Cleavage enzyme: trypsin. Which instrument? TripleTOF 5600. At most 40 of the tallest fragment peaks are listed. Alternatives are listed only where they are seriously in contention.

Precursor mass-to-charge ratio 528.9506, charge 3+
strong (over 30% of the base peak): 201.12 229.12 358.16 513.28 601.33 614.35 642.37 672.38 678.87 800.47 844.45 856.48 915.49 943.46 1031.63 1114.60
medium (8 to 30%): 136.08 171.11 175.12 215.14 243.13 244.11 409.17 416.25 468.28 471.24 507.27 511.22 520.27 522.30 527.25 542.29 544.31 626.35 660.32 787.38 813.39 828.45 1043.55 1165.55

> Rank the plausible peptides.
DLELAQDKAGQQLR (near certain, 99%)

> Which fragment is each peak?
175.12 (y1), 201.12 (a2), 215.14 (int LE-28), 229.12 (b2), 243.13 (int LE), 358.16 (b3), 471.24 (b4), 513.28 (y9-18^2+), 542.29 (b5), 601.33 (y5), 614.35 (y11^2+), 672.38 (y6), 678.87 (y12^2+), 800.47 (y7), 915.49 (y8), 1043.55 (y9), 1114.60 (y10)

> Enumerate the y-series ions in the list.
y1, y5, y6, y7, y8, y9, y10, y11 and y12.

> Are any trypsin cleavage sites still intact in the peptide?
The enzyme failed to cut after K8, giving a count of 1.

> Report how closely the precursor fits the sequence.
Error +2.0 ppm vs. calculated m/z 528.9495.

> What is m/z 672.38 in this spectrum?
The signal at m/z 672.38 corresponds to y6, namely the last 6 residues (AGQQLR), charge 1+.